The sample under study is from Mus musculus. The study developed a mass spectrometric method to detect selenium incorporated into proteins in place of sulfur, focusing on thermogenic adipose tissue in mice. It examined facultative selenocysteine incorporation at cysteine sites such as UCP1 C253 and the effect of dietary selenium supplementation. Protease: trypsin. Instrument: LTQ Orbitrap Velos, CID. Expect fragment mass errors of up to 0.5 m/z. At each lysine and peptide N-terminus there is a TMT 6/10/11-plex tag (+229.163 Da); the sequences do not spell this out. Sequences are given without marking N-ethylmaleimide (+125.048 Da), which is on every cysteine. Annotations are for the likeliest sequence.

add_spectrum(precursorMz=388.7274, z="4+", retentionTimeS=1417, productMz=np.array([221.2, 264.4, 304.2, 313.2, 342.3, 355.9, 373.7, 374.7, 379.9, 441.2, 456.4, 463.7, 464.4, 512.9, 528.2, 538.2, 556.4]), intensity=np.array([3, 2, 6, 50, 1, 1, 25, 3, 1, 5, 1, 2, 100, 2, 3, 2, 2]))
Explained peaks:
304.2	y2 +ER
441.2	y3 +H
221.2	y3++
528.2	y4 +S
313.2	y5++ +P
464.4	b6++
512.9	b7++ +P
Candidates:
1. RLLSLDPSHER - 0.90
Formula: C64[13C]4H115N20[15N]O20; Monoisotopic mass: 1550.8732 Da; Bonds covered: 4 of 10; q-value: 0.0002; Order not fixed by the main ion series: R1-D6, E10-R11